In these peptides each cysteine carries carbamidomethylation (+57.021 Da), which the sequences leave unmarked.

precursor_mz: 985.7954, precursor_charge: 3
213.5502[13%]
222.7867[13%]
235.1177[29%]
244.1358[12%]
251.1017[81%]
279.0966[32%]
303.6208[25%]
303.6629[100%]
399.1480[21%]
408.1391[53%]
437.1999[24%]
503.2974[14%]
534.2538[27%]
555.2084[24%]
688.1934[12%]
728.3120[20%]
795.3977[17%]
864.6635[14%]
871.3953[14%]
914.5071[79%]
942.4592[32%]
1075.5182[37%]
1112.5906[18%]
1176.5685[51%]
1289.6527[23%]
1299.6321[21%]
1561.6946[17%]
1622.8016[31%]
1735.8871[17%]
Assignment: DYEFMWNPHLGYILTCPSN[Deamidated]LGTGLR
Certainty: 0.80
Assignments:
m/z 235.12: internal PH
m/z 251.10: a2
m/z 279.10: b2
m/z 408.14: b3
m/z 503.30: y5
m/z 555.21: b4
m/z 1075.52: y10
m/z 1176.57: y11
m/z 1289.65: y12
m/z 1622.80: y15
m/z 1735.89: y16

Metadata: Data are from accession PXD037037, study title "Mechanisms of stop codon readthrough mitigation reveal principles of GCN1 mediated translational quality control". The study's record names Caenorhabditis elegans and Homo sapiens. Proteins were subjected to digestion with trypsin. The peptide ions were fragmented by HCD; the mass spectrometer was Q Exactive HF.